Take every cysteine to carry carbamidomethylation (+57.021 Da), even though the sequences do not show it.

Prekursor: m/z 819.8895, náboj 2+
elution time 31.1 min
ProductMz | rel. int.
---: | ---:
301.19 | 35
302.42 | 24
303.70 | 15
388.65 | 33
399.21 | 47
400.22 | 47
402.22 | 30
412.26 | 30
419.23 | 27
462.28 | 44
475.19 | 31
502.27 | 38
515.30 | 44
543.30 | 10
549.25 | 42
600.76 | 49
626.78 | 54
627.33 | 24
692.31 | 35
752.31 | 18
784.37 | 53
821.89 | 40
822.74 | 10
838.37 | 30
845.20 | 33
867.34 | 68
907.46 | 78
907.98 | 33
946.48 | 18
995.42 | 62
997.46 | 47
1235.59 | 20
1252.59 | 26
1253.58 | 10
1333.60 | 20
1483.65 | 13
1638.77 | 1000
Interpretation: AALMGVTKDEMGEMR 0.99
Modifications: none | Calculated mass: 1637.7575 Da | Error: +4.2 ppm | Matched intensity: 59% | Bonds covered: 7 of 14 | Taxon: Caulobacter vibrioides | Neutral mass: 1637.764 Da | Residues the ladder does not order: A2-L3, G5-V6, E10-R15
Interpreted peaks:
  475.19 y4-NH3
  543.30 b6
  626.78 y11 2+
  692.31 y12 2+
  752.31 y6
  784.37 y14 2+
  867.34 y7
  995.42 y8
  1638.77 precursor

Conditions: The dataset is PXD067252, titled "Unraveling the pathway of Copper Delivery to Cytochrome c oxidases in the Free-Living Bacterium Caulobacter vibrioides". The sample analysed here came from Caulobacter vibrioides NA1000. Sample details: strain: NA1000; material: whole cells. Enzyme: trypsin. Acquisition was done on timsTOF Pro.